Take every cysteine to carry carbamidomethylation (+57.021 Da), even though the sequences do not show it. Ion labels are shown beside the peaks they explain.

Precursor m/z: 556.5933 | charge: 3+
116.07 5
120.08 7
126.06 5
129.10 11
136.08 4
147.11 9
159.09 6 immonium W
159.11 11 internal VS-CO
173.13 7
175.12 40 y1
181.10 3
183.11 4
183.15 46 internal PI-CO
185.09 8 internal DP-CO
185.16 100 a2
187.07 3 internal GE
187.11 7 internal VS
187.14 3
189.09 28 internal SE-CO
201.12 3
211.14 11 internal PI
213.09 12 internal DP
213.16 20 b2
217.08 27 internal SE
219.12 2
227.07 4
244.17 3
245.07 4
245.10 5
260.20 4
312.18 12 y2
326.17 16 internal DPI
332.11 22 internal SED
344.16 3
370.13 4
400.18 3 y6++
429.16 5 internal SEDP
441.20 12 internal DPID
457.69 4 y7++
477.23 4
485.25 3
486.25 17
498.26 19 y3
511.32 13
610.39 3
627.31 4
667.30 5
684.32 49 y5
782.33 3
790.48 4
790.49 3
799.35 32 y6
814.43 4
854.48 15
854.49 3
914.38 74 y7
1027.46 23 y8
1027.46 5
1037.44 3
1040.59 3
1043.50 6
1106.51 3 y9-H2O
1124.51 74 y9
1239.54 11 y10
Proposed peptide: LVSEDPIDDGEWHR
Confidence: secure, 99%
Matched intensity: 78% | Bonds covered: 10 of 13 | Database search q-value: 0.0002 | Stretches of unproven order: L1-V2, S3-E4, G10-E11

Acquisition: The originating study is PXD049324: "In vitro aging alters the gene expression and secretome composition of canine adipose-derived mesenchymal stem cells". Source species: Canis lupus familiaris. The sample: strain: adipose-derived mesenchymal stem cells; material: secretome (conditioned culture medium); health: healthy donor; medium: serum-free DMEM low glucose, 48 h; extract: TCA/deoxycholate protein precipitation, trypsin digest. Protease: trypsin. Source instrument: Q Exactive Plus.